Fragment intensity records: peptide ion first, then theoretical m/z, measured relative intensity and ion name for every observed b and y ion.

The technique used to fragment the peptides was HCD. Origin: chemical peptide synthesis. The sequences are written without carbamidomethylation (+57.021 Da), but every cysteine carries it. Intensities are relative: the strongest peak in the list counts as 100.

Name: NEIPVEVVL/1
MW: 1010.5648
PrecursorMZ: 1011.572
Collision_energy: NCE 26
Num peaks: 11
231.170 3 y2
244.093 17 b2
357.177 29 b3
454.230 3 b4
459.281 5 y4
553.298 5 b5
655.403 100 y6
682.341 14 b6
768.487 9 y7
781.409 45 b7
880.477 30 b8

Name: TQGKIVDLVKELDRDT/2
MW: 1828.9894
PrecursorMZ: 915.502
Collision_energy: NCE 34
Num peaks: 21
230.114 99 b2
287.135 37 b3
391.194 63 y3
415.230 33 b4
506.221 12 y4
528.314 75 b5
619.305 30 y5
627.382 22 b6
708.391 8 y12^2
742.409 16 b7
748.347 28 y6
772.438 10 y13^2
800.949 19 y14^2
855.973 10 b15^2
876.442 53 y7
975.511 41 y8
1088.595 65 y9
1203.622 73 y10
1302.690 100 y11
1415.774 65 y12
1600.891 21 y14

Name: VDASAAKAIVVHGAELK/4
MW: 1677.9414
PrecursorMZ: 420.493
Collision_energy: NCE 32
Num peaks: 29
147.113 68 y1
215.103 29 b2
260.197 80 y2
327.682 68 y6^2
377.216 16 y7^2
389.239 14 y3
412.587 5 y12^3
426.751 9 y8^2
436.266 4 y13^3
460.277 11 y4
465.277 32 y14^3
483.293 4 y9^2
488.956 22 y15^3
517.298 100 y5
518.811 17 y10^2
527.298 17 y16^3
582.859 23 y11^2
618.377 18 y12^2
653.896 12 y13^2
654.357 94 y6
697.412 18 y14^2
710.383 4 b15^2
714.378 4 b8
753.425 52 y7
827.462 31 b9
852.494 42 y8
926.531 20 b10
965.578 23 y9
1036.615 31 y10

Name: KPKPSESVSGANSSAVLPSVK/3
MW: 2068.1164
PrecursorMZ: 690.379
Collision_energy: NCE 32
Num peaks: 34
147.113 7 y1
226.155 19 b2
246.181 5 y2
333.213 5 y3
354.250 6 b3
377.708 4 b7^2
427.243 5 b8^2
430.266 100 y4
470.759 5 b9^2
499.269 9 b10^2
534.788 10 b11^2
543.350 36 y5
591.809 15 b12^2
635.325 11 b13^2
642.419 33 y6
667.377 5 b6
678.841 5 b14^2
713.456 37 y7
714.360 5 b15^2
754.409 13 b7
763.894 6 b16^2
800.488 39 y8
820.436 2 b17^2
853.478 20 b8
887.520 26 y9
922.492 4 y19^2
940.510 11 b9
997.531 9 b10
1001.563 18 y10
1068.568 17 b11
1072.600 4 y11
1129.621 6 y12
1182.611 6 b12
1216.653 8 y13

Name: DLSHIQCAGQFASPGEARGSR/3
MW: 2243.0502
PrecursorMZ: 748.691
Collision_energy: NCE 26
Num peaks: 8
453.209 38 b4
566.293 25 b5
660.326 12 y13^2
775.860 25 y15^2
839.889 100 y16^2
896.431 62 y17^2
964.961 12 y18^2
1008.477 25 y19^2